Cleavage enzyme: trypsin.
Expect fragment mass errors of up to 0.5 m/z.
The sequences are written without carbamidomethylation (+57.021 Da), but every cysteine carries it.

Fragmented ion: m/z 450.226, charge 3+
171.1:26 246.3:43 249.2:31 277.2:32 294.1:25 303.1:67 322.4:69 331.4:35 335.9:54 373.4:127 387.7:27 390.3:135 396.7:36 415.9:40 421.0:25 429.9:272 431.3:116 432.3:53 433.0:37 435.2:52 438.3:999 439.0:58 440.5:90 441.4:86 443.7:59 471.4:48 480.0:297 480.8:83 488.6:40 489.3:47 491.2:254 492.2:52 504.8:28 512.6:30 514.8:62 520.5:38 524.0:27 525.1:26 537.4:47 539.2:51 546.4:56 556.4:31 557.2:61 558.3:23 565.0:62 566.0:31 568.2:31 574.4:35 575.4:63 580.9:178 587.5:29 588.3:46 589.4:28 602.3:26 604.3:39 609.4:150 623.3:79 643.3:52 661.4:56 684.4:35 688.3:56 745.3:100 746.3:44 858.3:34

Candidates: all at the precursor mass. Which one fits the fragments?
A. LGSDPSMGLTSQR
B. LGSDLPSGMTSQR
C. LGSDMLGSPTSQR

A, that is, LGSDPSMGLTSQR. Totals of matched b and y ions: 18 for A, 11 for B and 11 for C.

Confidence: 90%
Ion assignments:
mz,ion
429.9,b9++
491.2,y4
580.9,y11-H2O++
609.4,y12-H2O++
390.3,y3
373.4,b8++
431.3,y8-H2O++
745.3,b8
440.5,y8++
303.1,y2
557.2,b6
661.4,y6
688.3,b7
492.2,y4 iso1
539.2,b6-H2O
746.3,b8 iso1
604.3,y5
396.7,y7++
858.3,b9
171.1,b2
558.3,b6 iso1